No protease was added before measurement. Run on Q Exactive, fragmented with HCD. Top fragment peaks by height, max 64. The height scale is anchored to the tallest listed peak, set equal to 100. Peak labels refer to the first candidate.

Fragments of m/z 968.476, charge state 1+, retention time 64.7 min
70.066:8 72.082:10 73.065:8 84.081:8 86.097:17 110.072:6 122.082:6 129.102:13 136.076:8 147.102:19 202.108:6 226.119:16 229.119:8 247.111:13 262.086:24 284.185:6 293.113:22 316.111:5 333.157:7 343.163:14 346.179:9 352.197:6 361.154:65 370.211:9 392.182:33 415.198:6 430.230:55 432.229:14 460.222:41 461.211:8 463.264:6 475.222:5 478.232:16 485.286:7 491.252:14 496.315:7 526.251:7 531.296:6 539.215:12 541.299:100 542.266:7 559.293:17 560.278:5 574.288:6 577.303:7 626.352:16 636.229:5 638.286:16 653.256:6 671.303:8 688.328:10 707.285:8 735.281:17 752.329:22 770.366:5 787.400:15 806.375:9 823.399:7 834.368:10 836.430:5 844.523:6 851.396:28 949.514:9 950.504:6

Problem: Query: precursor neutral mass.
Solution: The m/z less the proton mass (1.00728), all multiplied by 1, is 967.469 Da.

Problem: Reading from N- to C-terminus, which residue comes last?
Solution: That is valine (V).

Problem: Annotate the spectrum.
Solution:
478.232	y4
577.303	y5 +V
293.113	b2 +YE
392.182	b3 +V
491.252	b4 +V
638.286	b5 +M(+15.99)
752.329	b6 +N
851.396	b7 +V
460.222	y4-H2O
461.211	y4-NH3
560.278	y5-NH3
787.400	y7-H2O
574.288	b5-CH4SO
688.328	b6-CH4SO
834.368	b7-NH3
823.399	a7
346.179	internal-VVM(+15.99)
361.154	internal-VM(+15.99)N
475.222	internal-EVVM(+15.99)
72.082	V immonium
136.076	Y immonium

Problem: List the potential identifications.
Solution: YEVVM(+15.99)NVV
Conf.: high

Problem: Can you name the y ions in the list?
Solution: y4 and y5.

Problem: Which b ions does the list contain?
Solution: b2, b3, b4, b5, b6 and b7.